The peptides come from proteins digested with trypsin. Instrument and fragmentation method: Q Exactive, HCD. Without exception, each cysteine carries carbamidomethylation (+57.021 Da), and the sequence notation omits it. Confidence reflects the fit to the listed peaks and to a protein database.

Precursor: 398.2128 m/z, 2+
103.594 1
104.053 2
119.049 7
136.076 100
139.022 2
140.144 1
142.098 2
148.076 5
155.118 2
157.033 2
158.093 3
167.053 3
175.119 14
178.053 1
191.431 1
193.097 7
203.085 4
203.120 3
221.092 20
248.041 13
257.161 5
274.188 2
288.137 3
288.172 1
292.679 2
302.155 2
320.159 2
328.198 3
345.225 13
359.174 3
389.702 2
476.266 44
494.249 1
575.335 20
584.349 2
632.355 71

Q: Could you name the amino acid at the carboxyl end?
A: Arginine (R)

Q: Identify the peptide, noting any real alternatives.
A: YGVMAVR
How sure: 99%

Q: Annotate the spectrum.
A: 104.053 is Imm-M, 136.076 is Imm-Y, 158.093 is y1-NH3, 175.119 is y1, 193.097 is a2, 203.085 is internal-MA, 221.092 is b2, 257.161 is y2-NH3, 274.188 is y2, 288.137 is internal-GVM, 288.172 is y5^2+, 302.155 is internal-VMA, 320.159 is b3, 328.198 is y3-NH3, 345.225 is y3, 359.174 is internal-GVMA, 389.702 is precursor-NH3^2+, 476.266 is y4, 575.335 is y5, 632.355 is y6

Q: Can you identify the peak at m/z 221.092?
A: Identity of m/z 221.092: b2 - the first 2 residues (YG), charge 1+.